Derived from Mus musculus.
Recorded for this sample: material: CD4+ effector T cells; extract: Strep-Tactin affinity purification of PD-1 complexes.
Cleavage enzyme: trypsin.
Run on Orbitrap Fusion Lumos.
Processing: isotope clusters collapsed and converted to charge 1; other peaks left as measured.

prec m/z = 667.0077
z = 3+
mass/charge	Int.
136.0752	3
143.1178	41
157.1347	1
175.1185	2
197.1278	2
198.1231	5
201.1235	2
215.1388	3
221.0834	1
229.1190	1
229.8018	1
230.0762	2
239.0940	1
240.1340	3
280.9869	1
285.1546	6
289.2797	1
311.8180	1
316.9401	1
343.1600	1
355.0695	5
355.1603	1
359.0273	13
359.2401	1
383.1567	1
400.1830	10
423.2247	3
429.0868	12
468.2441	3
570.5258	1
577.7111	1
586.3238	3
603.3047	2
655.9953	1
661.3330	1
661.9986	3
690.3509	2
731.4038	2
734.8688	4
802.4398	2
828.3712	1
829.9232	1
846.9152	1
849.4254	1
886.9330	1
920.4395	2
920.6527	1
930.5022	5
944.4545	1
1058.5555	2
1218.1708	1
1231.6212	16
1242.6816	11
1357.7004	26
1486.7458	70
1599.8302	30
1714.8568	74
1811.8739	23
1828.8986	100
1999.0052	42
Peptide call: [+57.0215]-LNDLEDALQQAKEDLAR (prob. 80%)
Peak identities:
1828.8986 y16
1714.8568 y15
1486.7458 y13
1999.0052 precursor
143.1178 a1
1599.8302 y14
1357.7004 y12
1811.8739 y16-NH3
1242.6816 y11
400.1830 b3
285.1546 b2
930.5022 y8
734.8688 y13-H2O++
586.3238 y10++
731.4038 y6
603.3047 y5
1058.5555 y9
175.1185 y1
230.0762 int. ND
802.4398 y7
201.1235 int. DL-CO
661.3330 precursor-NH3+++
849.4254 y15-NH3++
343.1600 int. NDL
828.3712 b7
383.1567 b3-NH3
359.2401 y3
229.1190 int. DL